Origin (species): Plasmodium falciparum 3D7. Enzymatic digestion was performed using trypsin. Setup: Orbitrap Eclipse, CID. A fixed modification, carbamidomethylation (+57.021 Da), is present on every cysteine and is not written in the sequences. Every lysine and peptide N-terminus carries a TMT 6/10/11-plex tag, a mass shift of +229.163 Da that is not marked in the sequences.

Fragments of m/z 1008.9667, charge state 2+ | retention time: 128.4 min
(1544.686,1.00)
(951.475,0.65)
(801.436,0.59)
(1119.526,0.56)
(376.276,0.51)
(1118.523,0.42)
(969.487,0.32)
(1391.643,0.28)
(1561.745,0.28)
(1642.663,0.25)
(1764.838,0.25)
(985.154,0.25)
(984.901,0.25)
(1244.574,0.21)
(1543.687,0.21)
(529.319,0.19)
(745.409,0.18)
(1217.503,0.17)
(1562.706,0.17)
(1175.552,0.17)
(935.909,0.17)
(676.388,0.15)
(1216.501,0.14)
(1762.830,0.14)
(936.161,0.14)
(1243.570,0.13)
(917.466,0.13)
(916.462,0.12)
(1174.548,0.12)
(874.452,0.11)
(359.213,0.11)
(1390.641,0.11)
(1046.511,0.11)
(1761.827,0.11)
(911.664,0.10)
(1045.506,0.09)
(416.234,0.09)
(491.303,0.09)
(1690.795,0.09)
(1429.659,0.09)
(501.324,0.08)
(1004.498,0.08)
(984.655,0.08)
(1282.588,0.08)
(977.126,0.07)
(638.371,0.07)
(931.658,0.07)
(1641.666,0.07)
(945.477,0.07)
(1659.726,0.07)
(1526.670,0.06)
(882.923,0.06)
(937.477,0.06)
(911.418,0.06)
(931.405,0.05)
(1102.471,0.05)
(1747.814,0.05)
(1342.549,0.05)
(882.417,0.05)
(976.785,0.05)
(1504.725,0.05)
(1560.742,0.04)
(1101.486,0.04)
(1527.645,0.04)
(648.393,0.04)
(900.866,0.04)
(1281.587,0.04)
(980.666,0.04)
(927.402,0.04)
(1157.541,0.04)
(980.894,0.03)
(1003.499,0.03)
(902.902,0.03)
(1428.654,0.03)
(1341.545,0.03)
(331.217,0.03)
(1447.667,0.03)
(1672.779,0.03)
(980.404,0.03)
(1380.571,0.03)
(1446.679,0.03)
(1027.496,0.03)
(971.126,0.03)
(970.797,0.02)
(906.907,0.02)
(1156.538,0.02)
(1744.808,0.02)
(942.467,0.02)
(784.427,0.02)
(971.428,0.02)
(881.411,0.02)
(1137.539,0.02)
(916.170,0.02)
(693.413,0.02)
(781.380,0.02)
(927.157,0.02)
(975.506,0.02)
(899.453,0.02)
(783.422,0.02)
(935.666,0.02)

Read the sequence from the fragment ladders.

Neutral precursor mass: 2015.919 Da, from m/z 1008.9667 at charge 2+.

For the y series, read from the C-terminus and start from water plus a proton (19.018):
y1 376.276: +357.258 = K(+229.16)
y2 491.303: +115.027 = D
y3 638.371: +147.068 = F
y4 801.436: +163.065 = Y
y5 916.462: +115.026 = D
y6 1045.506: +129.044 = E
y7 1174.548: +129.042 = E
y8 1341.545: +166.997 = S(+79.97)
Intact peptide (MH+) less the final y ion: 675.38 = residues not identified by this step

b series, read from the N-terminus, beginning at a proton (1.007):
b1 359.213: +358.206 = E with the terminal +229.16
b2 416.234: +57.021 = G
b3 529.319: +113.085 = L/I
b4 676.388: +147.069 = F
b(n) 1216.501: +540.113 = residues not identified by this step
b(n) 1641.666: +425.165 = residues not identified by this step
The last b ion falls 357.25 short of MH+ minus water, which corresponds to K(+229.16)

Peptide: EGLFS[Phospho]EEDYFDK | calculated mass: 2015.917 Da. The ladders do not distinguish L from I.

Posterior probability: 0.99
Interpreted peaks: 331.217 [a1], 359.213 [b1], 376.276 [y1], 416.234 [b2], 491.303 [y2], 501.324 [a3], 529.319 [b3], 638.371 [y3], 648.393 [a4], 676.388 [b4], 745.409 [b5-H3PO4], 783.422 [y4-H2O], 801.436 [y4], 874.452 [b6-H3PO4], 916.462 [y5], 917.466 [y5 isotope], 1003.499 [b7-H3PO4], 1027.496 [y6-H2O], 1045.506 [y6], 1046.511 [y6 isotope], 1118.523 [b8-H3PO4], 1119.526 [b8-H3PO4 isotope], 1156.538 [y7-H2O], 1174.548 [y7], 1175.552 [y7 isotope], 1216.501 [b8], 1217.503 [b8 isotope], 1243.570 [y8-H3PO4], 1281.587 [b9-H3PO4], 1341.545 [y8], 1342.549 [y8 isotope], 1390.641 [y9-H3PO4], 1428.654 [b10-H3PO4], 1543.687 [b11-H3PO4], 1560.742 [y11-H3PO4], 1641.666 [b11]